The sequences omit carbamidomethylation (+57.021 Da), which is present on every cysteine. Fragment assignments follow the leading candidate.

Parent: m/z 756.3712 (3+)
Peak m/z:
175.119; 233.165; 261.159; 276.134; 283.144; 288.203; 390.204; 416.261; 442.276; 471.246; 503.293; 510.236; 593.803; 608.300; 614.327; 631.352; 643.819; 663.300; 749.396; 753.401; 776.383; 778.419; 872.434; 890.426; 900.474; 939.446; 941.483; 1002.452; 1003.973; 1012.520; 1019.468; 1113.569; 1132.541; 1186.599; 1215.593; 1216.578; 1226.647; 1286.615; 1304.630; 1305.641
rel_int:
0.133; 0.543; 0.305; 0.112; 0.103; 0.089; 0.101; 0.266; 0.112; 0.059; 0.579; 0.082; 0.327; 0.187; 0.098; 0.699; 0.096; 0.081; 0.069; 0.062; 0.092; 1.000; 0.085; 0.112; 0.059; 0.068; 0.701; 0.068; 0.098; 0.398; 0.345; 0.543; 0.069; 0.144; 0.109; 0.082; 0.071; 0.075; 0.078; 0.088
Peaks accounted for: none
Leading candidate: no reliable match
Observed mass: 2266.092 Da

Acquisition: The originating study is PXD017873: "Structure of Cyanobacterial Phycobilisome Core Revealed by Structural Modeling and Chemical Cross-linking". Species of origin: Synechocystis sp. PCC 6803 substr. GT-S. Sample conditions: treatment: BS3 chemical cross-linking. The proteins were cleaved with trypsin. The instrument in this experiment was Q Exactive HF.